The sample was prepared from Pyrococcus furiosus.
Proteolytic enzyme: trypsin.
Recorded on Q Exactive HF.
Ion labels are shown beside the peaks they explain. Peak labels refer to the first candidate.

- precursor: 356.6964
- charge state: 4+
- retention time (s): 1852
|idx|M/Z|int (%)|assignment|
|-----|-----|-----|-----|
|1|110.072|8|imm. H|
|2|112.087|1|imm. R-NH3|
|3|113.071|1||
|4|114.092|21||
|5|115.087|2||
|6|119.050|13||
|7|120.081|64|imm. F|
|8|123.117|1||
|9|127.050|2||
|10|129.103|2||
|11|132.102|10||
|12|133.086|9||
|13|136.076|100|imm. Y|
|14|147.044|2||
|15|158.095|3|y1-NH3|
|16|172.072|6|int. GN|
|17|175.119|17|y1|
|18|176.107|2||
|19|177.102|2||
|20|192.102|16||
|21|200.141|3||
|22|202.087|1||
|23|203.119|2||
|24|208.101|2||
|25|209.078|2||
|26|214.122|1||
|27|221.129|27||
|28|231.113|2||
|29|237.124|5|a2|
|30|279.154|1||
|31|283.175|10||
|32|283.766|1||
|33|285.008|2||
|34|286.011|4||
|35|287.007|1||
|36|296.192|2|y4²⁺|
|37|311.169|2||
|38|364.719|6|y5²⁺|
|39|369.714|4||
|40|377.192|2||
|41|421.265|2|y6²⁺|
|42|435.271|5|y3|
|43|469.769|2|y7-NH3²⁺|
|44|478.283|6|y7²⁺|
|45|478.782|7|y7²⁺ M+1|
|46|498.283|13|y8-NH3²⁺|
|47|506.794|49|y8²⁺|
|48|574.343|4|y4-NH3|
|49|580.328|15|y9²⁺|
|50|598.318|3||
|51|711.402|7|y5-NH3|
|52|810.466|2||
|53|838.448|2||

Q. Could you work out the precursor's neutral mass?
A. The value is 1422.756 Da, the product of (m/z − 1.00728) and 4.

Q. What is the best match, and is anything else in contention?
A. YTFGNIHRFIR
Assignment confidence: 99%

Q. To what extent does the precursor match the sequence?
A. The computed m/z is 356.6953; the error is therefore +3.1 ppm.

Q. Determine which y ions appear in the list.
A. y1, y3, y4, y5, y6, y7, y8 and y9.

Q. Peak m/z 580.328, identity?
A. m/z 580.328 is due to y9²⁺, that is, the last 9 residues (FGNIHRFIR), charge 2+.

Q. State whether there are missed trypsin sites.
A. Missed sites: 1, after R8.